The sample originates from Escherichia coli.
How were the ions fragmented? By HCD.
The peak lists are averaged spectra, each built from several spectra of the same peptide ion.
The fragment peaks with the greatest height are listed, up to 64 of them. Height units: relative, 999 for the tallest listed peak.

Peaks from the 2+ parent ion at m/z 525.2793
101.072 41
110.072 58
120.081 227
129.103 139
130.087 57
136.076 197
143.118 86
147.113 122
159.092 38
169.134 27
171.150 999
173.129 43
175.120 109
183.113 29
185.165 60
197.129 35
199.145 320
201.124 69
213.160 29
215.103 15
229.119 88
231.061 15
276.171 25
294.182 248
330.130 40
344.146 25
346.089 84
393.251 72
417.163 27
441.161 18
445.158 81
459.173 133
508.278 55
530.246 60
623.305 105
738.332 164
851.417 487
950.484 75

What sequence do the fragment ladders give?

The precursor at m/z 525.2793, charge 2+, has a neutral mass of 1048.544 Da.

y series, C-terminal residue first, counted from water plus a proton (19.018):
y1 147.113: +128.095 = K
y2 294.182: +147.069 = F
y3 393.251: +99.069 = V
y4 508.278: +115.027 = D
y5 623.305: +115.027 = D
y6 738.332: +115.027 = D
y7 851.417: +113.085 = L/I
y8 950.484: +99.067 = V
Beyond the last y ion, up to the whole peptide (MH+): 99.07 = V

So the match is VVLDDDVFK, and its mass works out to 1048.544 Da. Telling L from I takes more than these masses.

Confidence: 99%
Annotation:
147.11: y1
294.18: y2
393.25: y3
508.28: y4
623.31: y5
738.33: y6
851.42: y7
950.48: y8
199.15: b2
129.10: y1-H2O
130.09: y1-NH3
276.17: y2-H2O
171.15: a2
185.17: int VL-CO
201.12: int LD-CO
213.16: int VL
215.10: int DV
229.12: int LD
231.06: int DD
330.13: int DDV
344.15: int LDD
346.09: int DDD
445.16: int DDDV
459.17: int LDDD
120.08: imm. F